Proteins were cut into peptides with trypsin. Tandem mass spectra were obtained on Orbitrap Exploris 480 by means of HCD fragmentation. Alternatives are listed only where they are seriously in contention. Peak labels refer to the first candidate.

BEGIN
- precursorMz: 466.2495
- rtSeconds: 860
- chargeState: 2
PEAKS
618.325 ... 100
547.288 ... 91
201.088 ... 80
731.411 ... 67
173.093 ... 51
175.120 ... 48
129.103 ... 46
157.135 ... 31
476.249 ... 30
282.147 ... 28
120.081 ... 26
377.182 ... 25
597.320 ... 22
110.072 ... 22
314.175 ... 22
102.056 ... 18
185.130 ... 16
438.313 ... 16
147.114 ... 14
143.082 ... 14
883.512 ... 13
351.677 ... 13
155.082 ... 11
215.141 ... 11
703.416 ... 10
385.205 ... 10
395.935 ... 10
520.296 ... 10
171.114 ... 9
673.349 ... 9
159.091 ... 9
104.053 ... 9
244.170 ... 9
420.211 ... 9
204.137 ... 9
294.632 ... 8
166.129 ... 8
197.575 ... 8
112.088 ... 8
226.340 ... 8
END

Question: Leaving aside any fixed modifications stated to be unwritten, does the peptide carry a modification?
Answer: No, none.

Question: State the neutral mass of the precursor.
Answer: Mass (neutral) 930.484 Da, computed as (m/z − 1.00728) × 2.

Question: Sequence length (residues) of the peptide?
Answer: 9 residues long.

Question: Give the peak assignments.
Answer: y1 +R (175.12) | y3 +SD (377.18) | y4 +V (476.25) | y5 +A (547.29) | y6 +A (618.33) | y7 +L (731.41) | b2 +AE (201.09) | b3 +L (314.18) | a2 (173.09) | AA internal (143.08) | LA-CO internal (157.14) | AV internal (171.11) | LA internal (185.13) | Imm-E (102.06) | Imm-R-NH3 (112.09)

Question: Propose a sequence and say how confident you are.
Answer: AELAAVSDR
Confidence: secure